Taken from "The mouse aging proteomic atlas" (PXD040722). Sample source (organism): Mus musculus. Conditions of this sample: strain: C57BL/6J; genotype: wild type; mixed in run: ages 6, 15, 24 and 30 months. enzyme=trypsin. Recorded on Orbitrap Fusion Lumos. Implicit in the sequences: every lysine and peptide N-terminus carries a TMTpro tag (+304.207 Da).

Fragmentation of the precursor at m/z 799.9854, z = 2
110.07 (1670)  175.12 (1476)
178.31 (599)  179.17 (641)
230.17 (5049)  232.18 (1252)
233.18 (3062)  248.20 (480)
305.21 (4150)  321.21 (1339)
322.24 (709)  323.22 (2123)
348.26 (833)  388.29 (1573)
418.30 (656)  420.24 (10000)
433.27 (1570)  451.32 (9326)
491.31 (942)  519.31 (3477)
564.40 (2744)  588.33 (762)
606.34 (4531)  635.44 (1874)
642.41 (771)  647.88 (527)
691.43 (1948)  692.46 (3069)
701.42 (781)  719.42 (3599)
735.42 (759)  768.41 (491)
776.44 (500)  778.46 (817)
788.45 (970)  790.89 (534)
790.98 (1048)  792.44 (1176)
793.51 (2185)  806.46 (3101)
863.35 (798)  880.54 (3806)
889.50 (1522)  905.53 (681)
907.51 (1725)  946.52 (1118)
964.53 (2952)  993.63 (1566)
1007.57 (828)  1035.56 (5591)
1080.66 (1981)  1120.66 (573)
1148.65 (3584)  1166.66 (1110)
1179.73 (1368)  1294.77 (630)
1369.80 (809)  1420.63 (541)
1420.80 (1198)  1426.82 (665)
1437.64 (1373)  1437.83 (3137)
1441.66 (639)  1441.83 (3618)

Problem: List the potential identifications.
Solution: DVSLSTGAIK [0.99]

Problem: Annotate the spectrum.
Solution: 305.21 is cleaved tag, 420.24 is b1, 451.32 is y1, 491.31 is a2, 519.31 is b2, 564.40 is y2, 588.33 is b3-H2O, 606.34 is b3, 635.44 is y3, 691.43 is a4, 692.46 is y4, 701.42 is b4-H2O, 719.42 is b4, 778.46 is a5, 788.45 is b5-H2O, 790.98 is prec-H2O++, 793.51 is y5, 806.46 is b5, 880.54 is y6, 889.50 is b6-H2O, 907.51 is b6, 946.52 is b7-H2O, 964.53 is b7, 993.63 is y7, 1007.57 is a8, 1035.56 is b8, 1080.66 is y8, 1120.66 is a9, 1148.65 is b9, 1179.73 is y9

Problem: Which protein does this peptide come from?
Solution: Protein cordon-bleu (Cobl, Q5NBX1), residues 798 to 807.